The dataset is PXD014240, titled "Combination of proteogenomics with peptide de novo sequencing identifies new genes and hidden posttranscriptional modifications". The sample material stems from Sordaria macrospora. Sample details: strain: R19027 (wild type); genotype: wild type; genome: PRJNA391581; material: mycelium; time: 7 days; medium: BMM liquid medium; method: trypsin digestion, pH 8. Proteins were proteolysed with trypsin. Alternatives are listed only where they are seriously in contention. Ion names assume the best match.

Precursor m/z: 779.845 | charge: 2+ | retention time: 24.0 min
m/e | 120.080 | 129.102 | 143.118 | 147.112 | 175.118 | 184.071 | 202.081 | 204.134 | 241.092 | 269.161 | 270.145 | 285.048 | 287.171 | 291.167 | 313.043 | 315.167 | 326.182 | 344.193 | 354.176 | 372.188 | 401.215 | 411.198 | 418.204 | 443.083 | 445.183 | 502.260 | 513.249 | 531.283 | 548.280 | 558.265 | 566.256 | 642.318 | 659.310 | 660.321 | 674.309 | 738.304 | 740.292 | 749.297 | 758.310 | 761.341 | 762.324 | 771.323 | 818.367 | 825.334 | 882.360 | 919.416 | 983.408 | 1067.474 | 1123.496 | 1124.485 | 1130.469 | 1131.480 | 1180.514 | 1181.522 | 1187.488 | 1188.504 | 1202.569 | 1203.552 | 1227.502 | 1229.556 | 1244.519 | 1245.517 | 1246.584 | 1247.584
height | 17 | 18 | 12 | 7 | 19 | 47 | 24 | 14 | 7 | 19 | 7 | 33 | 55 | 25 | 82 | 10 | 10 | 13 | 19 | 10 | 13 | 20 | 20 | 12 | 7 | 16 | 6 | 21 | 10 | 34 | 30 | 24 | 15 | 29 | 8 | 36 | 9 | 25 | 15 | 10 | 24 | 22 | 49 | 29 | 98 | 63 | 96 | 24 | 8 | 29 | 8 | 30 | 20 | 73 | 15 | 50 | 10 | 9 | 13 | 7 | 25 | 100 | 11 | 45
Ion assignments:
| m/z | ion |
|---|---|
| 120.080 | imm F |
| 129.102 | y1-H2O |
| 147.112 | y1 |
| 184.071 | b3-H2O |
| 202.081 | b3 |
| 204.134 | y2 |
| 287.171 | a4 |
| 291.167 | y3 |
| 315.167 | b4 |
| 344.193 | a5 |
| 354.176 | b5-H2O |
| 372.188 | b5 |
| 401.215 | y4-H2O |
| 411.198 | b6-H2O |
| 502.260 | y5-CH4SO |
| 558.265 | b7-H2O |
| 566.256 | y5 |
| 659.310 | b8-H2O |
| 674.309 | y7-CH4SO |
| 738.304 | y7 |
| 761.341 | y8-CH4SO |
| 771.323 | prec-NH3^2 |
| 818.367 | y9-CH4SO |
| 825.334 | y8 |
| 882.360 | y9 |
| 983.408 | y10 |
| 1123.496 | y12-CH4SO |
| 1130.469 | y11 |
| 1180.514 | y13-CH4SO |
| 1187.488 | y12 |
| 1227.502 | y13-NH3 |
| 1244.519 | y13 |
Proposed sequence: GSGLGGFTGSGDM(+15.99)QSGK
Confidence: 99%
Not ruled out: nothing close
Mods: oxidation on M13; Calculated monoisotopic mass: 1557.6729 Da; Protein: SAC domain-containing protein (SMACR_01583, A0A8S9A2D9); Organism: Sordaria macrospora; Precursor neutral mass: 1557.675 Da